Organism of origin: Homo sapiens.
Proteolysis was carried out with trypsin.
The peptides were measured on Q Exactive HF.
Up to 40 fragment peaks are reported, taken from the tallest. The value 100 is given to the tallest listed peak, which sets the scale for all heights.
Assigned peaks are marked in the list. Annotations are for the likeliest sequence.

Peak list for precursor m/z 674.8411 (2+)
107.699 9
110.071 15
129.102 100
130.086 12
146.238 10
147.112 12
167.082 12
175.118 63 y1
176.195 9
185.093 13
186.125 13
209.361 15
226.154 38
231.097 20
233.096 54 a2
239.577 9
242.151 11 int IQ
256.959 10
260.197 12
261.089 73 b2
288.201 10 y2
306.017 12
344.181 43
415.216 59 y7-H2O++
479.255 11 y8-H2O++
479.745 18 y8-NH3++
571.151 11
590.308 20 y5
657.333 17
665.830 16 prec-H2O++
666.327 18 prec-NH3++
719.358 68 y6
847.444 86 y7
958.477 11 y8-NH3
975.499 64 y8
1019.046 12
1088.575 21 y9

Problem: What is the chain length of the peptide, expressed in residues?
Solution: It contains 11 residues.

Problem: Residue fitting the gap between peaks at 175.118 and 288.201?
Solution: It works out to 113.083, which fits leucine or isoleucine (L/I) (residue mass 113.084).

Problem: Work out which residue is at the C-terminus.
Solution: R, arginine.

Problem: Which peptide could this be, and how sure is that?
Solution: EMIQKEC(cam)AAIR (confidence 0.99)

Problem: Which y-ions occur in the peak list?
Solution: y1, y2, y5, y6, y7, y8 and y9.

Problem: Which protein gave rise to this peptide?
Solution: AP-1 complex subunit gamma-1 (AP1G1, O43747), residues 25 to 35.